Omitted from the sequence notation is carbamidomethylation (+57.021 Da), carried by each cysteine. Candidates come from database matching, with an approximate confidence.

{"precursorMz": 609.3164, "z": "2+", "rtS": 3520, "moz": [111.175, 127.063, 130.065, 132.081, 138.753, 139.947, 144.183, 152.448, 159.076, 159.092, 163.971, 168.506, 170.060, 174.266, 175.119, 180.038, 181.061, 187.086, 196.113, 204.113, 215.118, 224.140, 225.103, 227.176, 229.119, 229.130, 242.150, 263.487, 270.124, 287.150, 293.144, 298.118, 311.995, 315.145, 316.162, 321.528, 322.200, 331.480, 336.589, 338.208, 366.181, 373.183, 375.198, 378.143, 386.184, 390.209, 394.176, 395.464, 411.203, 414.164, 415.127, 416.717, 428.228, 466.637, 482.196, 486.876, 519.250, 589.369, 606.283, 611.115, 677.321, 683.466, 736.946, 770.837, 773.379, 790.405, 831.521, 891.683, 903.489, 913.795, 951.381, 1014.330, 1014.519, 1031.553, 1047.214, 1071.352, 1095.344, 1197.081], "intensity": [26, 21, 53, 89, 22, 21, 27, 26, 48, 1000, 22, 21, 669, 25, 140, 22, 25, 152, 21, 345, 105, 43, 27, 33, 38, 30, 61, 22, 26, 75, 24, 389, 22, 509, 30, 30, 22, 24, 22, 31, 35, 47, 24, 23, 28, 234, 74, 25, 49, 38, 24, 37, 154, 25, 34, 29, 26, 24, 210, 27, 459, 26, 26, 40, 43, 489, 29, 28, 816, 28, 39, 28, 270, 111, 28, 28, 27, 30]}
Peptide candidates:
#1 WQLLASEGSAR	confident, 99%
Molecular formula: C53H84N16O17; Mass error: -1.5 ppm; Intensity explained: 65%; Taxon: Homo sapiens; Neutral mass: 1216.618 Da; Order not fixed by the main ion series: G8-A10
Fragment annotation: imm(W) at 159.092, y9 at 903.489, b2 at 315.145, y8 at 790.405, y7 at 677.321, b2-NH3 at 298.118, y10-NH3 at 1014.519, y4 at 390.209, y6 at 606.283, b3 at 428.228, y1 at 175.119, y10 at 1031.553, a2 at 287.150, internal-QL at 242.150, b3-NH3 at 411.203, internal-AS at 159.076, y4-NH3 at 373.183, y8-NH3 at 773.379, internal-LL at 227.176, y2-NH3 at 229.130, y3-NH3 at 316.162, y5 at 519.250

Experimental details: Source species: Homo sapiens. Sample conditions: clinical group: histologically normal; time: adult; material: liver; extract: basic reversed-phase peptide fractionation; method: basic reversed-phase fractionation, LTQ Orbitrap Elite; fraction: 19. Enzyme: trypsin. For these spectra the fragmentation method was HCD.